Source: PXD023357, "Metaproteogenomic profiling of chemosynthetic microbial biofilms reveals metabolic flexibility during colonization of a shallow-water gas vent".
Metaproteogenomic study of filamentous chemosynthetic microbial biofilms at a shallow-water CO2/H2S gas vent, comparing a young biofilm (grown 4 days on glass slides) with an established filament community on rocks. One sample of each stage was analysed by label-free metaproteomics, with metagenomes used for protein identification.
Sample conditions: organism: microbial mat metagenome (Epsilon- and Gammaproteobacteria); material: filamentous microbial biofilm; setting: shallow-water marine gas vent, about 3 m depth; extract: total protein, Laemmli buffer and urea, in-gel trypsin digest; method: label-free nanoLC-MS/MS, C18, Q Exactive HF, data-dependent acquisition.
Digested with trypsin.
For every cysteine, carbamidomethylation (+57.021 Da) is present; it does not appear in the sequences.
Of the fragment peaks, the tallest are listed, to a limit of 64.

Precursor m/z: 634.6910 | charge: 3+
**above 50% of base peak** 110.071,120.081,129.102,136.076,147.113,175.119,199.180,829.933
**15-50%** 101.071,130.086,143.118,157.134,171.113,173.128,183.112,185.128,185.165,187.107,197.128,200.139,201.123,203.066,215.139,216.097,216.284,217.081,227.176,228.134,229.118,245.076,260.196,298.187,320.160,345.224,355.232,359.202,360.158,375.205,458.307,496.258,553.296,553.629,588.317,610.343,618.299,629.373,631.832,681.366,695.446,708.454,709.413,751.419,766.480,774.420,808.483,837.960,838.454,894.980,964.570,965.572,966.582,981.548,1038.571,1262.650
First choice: LLQSVVSHGASDLHLVAR, almost certain, 99%
Monoisotopic mass: 1901.0483 Da
Error: +1.5 ppm
Cleavages seen: 13 of 17
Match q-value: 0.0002
Neutral mass: 1901.051 Da
Fragment ions: 101.071 is imm. Q; 110.071 is imm. H; 175.119 is y1+; 199.180 is a2+; 216.097 is int(GAS); 227.176 is b2+; 298.187 is y5++; 345.224 is y3+; 355.232 is b3+; 458.307 is y4+; 588.317 is y11++; 631.832 is y12++; 681.366 is y13++; 708.454 is y6+; 709.413 is b7-H2O+; 774.420 is y15++; 829.933 is y16-NH3++; 838.454 is y16++; 894.980 is y17++; 981.548 is y9+; 1038.571 is y10+; 1262.650 is y12+